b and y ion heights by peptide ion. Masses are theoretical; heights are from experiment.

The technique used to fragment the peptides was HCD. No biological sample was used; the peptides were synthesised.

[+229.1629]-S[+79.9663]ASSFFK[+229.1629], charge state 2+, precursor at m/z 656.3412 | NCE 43
```
376.276 <100> y1
397.169 <22> b1
458.260 <2> y6²⁺
468.206 <1> b2
523.344 <64> y2
670.413 <23> y3
757.445 <19> y4
844.477 <17> y5
915.514 <12> y6
```

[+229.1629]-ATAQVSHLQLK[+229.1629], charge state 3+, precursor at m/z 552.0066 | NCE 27
```
365.755 <5> y4²⁺
376.276 <41> y1
434.284 <43> y5²⁺
462.759 <100> b7²⁺
477.800 <17> y6²⁺
489.360 <55> y2
519.301 <93> b8²⁺
527.335 <5> y7²⁺
583.330 <71> b9²⁺
601.351 <17> b4
617.418 <100> y3
639.872 <28> b10²⁺
700.419 <18> b5
730.502 <53> y4
787.451 <38> b6
867.561 <5> y5
924.510 <6> b7
954.593 <3> y6
```

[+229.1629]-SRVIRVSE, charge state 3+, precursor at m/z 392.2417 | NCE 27
```
148.060 <60> y1
235.092 <57> y2
237.155 <100> b2²⁺
421.282 <19> b5²⁺
490.262 <26> y4
603.346 <53> y5
702.414 <49> y6
```

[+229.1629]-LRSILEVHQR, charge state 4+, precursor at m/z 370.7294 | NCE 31
```
175.119 <20> y1
220.622 <49> y3²⁺
250.181 <7> b2²⁺
270.156 <17> y4²⁺
293.697 <12> b3²⁺
303.178 <54> y2
334.677 <1> y5²⁺
343.254 <7> b1
350.239 <22> b4²⁺
391.219 <5> y6²⁺
406.781 <35> b5²⁺
435.933 <1> b9³⁺
440.236 <45> y3
471.303 <100> b6²⁺
520.837 <14> b7²⁺
539.305 <10> y4
668.347 <6> y5
699.471 <3> b4
781.432 <3> y6
812.556 <3> b5
941.598 <13> b6
1040.667 <1> b7
```

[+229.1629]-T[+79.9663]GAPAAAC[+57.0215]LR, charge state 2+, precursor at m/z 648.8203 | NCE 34
```
175.119 <57> y1
288.203 <12> y2
379.703 <28> y7²⁺
411.184 <56> b1
448.234 <8> y3
468.206 <12> b2
519.271 <9> y4
539.243 <58> b3
590.308 <10> y5
661.345 <7> y6
707.333 <9> b5
758.398 <100> y7
778.370 <8> b6
829.435 <12> y8
849.407 <10> b7
886.456 <76> y9
1009.438 <4> b8
1122.522 <4> b9
```